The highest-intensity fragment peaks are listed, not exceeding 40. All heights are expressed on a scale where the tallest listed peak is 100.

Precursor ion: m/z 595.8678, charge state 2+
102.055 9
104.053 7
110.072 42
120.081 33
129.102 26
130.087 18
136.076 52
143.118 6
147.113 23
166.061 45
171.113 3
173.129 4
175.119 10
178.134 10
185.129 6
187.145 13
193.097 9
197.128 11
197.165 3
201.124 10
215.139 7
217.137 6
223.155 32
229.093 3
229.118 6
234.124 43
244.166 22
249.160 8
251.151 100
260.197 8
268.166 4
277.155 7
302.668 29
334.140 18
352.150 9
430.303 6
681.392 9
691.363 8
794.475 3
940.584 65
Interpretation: LHPSVNIGIIK, probability 45% / LHPSVNLGIIK, probability 45%
Measured neutral mass: 1189.721 Da
Annotation under the best match: H immonium 110.072 | y1-H2O 129.102 | y1-NH3 130.087 | int. IG-CO 143.118 | y1 147.113 | int. IG 171.113 | a2 223.155 | b2 251.151 | y2 260.197 | y4 430.303 | y9 940.584

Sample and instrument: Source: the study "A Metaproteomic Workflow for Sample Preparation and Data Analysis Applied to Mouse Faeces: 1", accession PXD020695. Experimental condition: organism: mouse gut metagenome; material: faeces. Peptides were generated by digestion with trypsin. Instrument and fragmentation method: Q Exactive HF, HCD.